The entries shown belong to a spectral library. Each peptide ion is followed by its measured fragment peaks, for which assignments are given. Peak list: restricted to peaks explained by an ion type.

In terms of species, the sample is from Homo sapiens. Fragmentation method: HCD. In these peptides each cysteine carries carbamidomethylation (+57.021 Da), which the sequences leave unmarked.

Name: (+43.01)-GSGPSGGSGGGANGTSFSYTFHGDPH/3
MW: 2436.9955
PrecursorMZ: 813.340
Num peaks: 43
185.092 3 internal PS
224.102 4 internal SGP-H2O
227.077 13 b(3)-H2O+
235.119 36 y(2)-H2O+
242.113 4 internal SGP
245.087 9 b(3)+
253.129 100 y(2)+
299.135 3 internal GPSG
310.113 4 internal HGD
329.146 2 internal SGPS
342.142 3 b(4)+
350.145 4 y(3)-H2O+
368.156 8 y(3)+
386.166 4 internal PSGGS
407.164 3 y(4)-H2O+
411.161 4 b(5)-H2O+
425.177 13 y(4)+
429.173 2 b(5)+
443.189 4 internal PSGGSG
457.181 2 internal FHGD
468.182 3 b(6)-H2O+
562.236 9 y(5)+
709.302 6 y(6)+
731.977 8 y(23)+++
750.985 3 y(24)+++
810.351 9 y(7)+
847.861 3 y(16)++
876.373 4 y(17)++
904.884 7 y(18)++
905.382 10 y(18)++ 13C
948.399 6 y(19)++
976.910 8 y(20)++
996.417 3 y(21)-H2O++
1005.424 11 y(21)++
1039.922 2 y(22)-H2O++
1048.932 4 y(22)++
1049.439 6 y(22)++ 13C
1060.446 11 y(9)+
1097.462 7 y(23)++
1207.514 6 y(10)+
1294.548 8 y(11)+
1395.601 2 y(12)+
1452.624 4 y(13)+
Estimated probability: 0.99

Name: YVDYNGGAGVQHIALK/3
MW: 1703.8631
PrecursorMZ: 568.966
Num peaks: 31
110.073 1 imm H
129.104 8 y(1)-H2O+
130.087 4 y(1)-NH3+
136.077 100 imm Y
147.114 13 y(1)+
172.073 2 internal NG
229.095 3 internal NGG
235.146 76 a(2)+
251.104 26 internal DY-CO
260.199 8 y(2)+
263.141 10 b(2)+
278.115 2 internal YN
279.100 8 internal DY
331.237 13 y(3)+
378.169 9 b(3)+
393.144 3 internal DYN
444.321 3 y(4)+
525.811 3 y(11)++
581.383 4 y(5)+
582.837 4 y(12)++
655.856 3 y(13)-NH3++
664.365 2 y(13)++
664.867 4 y(13)++ 13C
692.409 3 y(6)-NH3+
709.439 11 y(6)+
721.879 8 y(14)++
722.381 13 y(14)++ 13C
865.530 19 y(8)+
993.590 4 y(10)+
1050.621 16 y(11)+
1164.665 4 y(12)+
Estimated probability: 0.99

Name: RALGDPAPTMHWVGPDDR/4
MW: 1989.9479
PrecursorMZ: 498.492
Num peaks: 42
110.072 8 imm H
141.102 2 internal PA-CO
157.134 16 internal AL-CO
159.092 5 imm W
169.097 1 internal PA
171.113 2 internal LG
175.119 14 y(1)+
181.098 3 internal PT-H2O
185.129 4 internal AL
199.108 2 internal PT
211.120 2 b(2)-NH3+
241.112 1 internal MH-CO
269.107 3 internal MH
273.119 1 y(2)-NH3+
290.146 26 y(2)+
296.152 2 internal HW-CO
305.670 7 b(6)++
324.146 5 internal HW
341.230 2 b(3)+
370.156 2 internal TMH
398.252 9 b(4)+
405.173 1 y(3)+
455.186 2 internal MHW
467.208 7 internal PTMH
491.232 3 y(8)++
495.269 4 b(5)-H2O+
496.256 4 b(5)-NH3+
502.227 4 y(4)+
513.279 100 b(5)+
542.222 2 y(5)-NH3+
556.235 1 internal TMHW
559.248 23 y(5)+
610.333 10 b(6)+
653.286 5 internal PTMHW
653.378 3 a(7)+
655.803 4 y(11)++
658.317 18 y(6)+
681.369 6 b(7)+
752.357 3 internal PTMHWV
844.397 16 y(7)+
981.455 5 y(8)+
1112.505 1 y(9)+
Estimated probability: 0.99